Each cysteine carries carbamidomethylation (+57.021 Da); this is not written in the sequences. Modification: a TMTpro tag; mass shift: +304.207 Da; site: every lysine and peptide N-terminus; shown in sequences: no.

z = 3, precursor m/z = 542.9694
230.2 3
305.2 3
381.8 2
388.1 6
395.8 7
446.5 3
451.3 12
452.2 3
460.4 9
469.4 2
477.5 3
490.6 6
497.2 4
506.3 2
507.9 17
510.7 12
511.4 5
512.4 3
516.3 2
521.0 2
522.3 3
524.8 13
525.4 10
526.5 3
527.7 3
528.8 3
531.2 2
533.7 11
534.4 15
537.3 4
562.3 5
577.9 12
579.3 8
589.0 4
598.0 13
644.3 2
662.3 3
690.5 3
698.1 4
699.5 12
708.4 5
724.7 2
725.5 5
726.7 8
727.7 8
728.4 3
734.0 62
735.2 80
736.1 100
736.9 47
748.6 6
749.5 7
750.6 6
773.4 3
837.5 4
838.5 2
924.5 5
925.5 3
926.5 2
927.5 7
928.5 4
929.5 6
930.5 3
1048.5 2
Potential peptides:
1) AREEEEQK (90%)
PTMs: only the fixed ones
Calculated mass: 1625.8870 Da
Mass error: -0.4 ppm
Share of listed intensity explained: 11%
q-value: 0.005
Observed mass: 1625.886 Da
Interpreted peaks:
395.8  b4^2+
451.3  y1
452.2  y1 isotope
460.4  b5^2+
524.8  b6^2+
579.3  y2
644.3  b3-NH3
708.4  y3
837.5  y4
838.5  y4 isotope
1048.5  b6

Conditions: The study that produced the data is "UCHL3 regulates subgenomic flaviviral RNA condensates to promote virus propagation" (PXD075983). Species sampled: Homo sapiens. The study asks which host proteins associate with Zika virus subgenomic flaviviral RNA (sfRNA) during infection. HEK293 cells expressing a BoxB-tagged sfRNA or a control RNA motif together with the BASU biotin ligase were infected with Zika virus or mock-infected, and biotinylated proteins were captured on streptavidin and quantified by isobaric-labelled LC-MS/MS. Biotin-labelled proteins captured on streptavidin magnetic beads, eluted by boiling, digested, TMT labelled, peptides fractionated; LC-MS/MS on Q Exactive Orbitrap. Conditions of this sample: strain: HEK293; material: streptavidin pulldown of cell lysate; extract: biotinylated proteins (BASU proximity labelling, streptavidin enrichment); mixed conditions: ZIKV sfRNA-BoxB or control RNA motif, Zika virus or mock infection. Digestion enzyme: trypsin. The mass spectrometer used was Q Exactive HF, with CID as the fragmentation method. The fragment scans are low resolution (about ±0.5 m/z).